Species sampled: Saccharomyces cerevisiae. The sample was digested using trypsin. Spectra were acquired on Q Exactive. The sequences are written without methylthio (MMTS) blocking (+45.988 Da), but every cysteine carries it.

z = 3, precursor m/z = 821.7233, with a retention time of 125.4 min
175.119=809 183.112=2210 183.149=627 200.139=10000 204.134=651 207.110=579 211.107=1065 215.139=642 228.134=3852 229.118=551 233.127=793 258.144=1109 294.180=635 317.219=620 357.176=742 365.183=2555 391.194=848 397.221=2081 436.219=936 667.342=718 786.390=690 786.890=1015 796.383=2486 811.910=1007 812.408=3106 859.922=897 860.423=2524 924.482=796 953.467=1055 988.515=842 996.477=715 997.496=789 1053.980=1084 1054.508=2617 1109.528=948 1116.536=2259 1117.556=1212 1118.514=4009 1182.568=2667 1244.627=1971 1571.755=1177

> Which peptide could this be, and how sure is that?
NLEDSWFFNKEEKEYISER
Confidence: secure

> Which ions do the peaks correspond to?
175.12  y1
391.19  y3
667.34  y5
796.38  y6
924.48  y7
1182.57  y9
1571.76  y12
786.39  y12^2+
859.92  y13^2+
996.48  y15^2+
1053.98  y16^2+
1118.51  y17^2+
228.13  b2
357.18  b3
211.11  b2-17
200.14  a2
258.14  KE internal
786.89  y12^2+ isotope